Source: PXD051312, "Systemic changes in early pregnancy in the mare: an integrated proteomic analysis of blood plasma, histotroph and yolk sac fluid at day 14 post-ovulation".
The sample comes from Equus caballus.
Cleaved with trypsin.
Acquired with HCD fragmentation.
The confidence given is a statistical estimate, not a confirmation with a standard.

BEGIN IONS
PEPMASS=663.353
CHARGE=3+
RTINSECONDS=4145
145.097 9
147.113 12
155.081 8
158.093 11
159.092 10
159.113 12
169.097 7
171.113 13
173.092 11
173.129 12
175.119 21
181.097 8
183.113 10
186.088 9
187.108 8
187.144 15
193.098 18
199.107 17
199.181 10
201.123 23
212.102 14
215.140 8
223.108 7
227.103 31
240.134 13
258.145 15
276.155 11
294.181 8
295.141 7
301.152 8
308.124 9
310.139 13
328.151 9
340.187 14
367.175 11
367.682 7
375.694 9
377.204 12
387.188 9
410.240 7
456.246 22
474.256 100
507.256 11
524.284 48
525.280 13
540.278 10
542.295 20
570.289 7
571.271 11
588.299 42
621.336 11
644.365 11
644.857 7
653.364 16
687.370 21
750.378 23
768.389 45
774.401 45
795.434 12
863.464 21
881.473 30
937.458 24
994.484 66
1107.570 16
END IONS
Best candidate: EVKANPELLGYSVNPTEK (prob. 0.90)
Modifications: none
Molecular formula: C88H142N22O30
Monoisotopic mass: 1987.0262 Da
Cleavages seen: 12 of 17
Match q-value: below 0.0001
Protein match: Amine oxidase (LOC100147151, F7CWC8)
Organism: Equus caballus
Order taken from the database: E1-N5, P6-E7
Peak assignments: 474.256 y4 | 994.484 y9 | 524.284 b5-H2O | 768.389 b7 | 774.401 y7 | 588.299 y5 | 227.103 internal-PE | 881.473 b8 | 937.458 y8 | 201.123 a2 | 750.378 b7-H2O | 456.246 y4-H2O | 687.370 y6 | 863.464 b8-H2O | 542.295 b5 | 199.107 internal-PT | 1107.570 y10 | 258.145 y2-H2O | 340.187 b3-NH3 | 212.102 internal-NP | 171.113 internal-LG | 310.139 internal-PTE-H2O | 159.113 internal-SV-CO | 147.113 y1 | 377.204 y3 | 158.093 internal-AN-CO | 621.336 b6-H2O | 571.271 y5-NH3 | 276.155 y2 | 375.694 b7-H2O++ | 328.151 internal-PTE | 308.124 internal-GYS | 186.088 internal-AN | 187.108 internal-SV | 301.152 internal-SVN | 181.097 internal-PT-H2O | 410.240 b4-H2O | 169.097 internal-SV-H2O | 570.289 y5-H2O